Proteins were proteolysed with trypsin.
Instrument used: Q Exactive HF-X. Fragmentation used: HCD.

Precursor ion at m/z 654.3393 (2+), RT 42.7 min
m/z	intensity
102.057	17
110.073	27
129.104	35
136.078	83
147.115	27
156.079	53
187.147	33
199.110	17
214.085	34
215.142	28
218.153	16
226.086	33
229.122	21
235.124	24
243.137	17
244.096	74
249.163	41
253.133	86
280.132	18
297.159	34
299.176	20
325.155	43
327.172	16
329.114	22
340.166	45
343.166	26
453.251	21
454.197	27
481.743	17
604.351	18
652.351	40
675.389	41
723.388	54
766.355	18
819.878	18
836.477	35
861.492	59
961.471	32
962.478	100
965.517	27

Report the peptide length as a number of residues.
It contains 12 residues.

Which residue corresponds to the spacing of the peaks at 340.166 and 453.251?
Subtraction gives 113.085, which matches the residue mass of leucine or isoleucine (L/I) (113.084).

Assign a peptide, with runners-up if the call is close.
ENVELAAQISPH - 0.99

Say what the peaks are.
  156.079 y1+
  253.133 y2+
  340.166 y3+
  453.251 y4+
  652.351 y6+
  723.388 y7+
  836.477 y8+
  965.517 y9+
  244.096 b2+
  343.166 b3+
  235.124 y2-H2O+
  226.086 b2-H2O+
  325.155 b3-H2O+
  454.197 b4-H2O+
  102.057 a1+
  215.142 internal EL-CO
  229.122 internal VE
  243.137 internal EL
  110.073 imm H

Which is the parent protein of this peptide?
ABC transporter ATP-binding protein (RAK27_01075, A0AAW9JYH0, Carnobacterium maltaromaticum), residues 104 to 115.

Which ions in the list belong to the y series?
y1, y2, y3, y4, y6, y7, y8 and y9.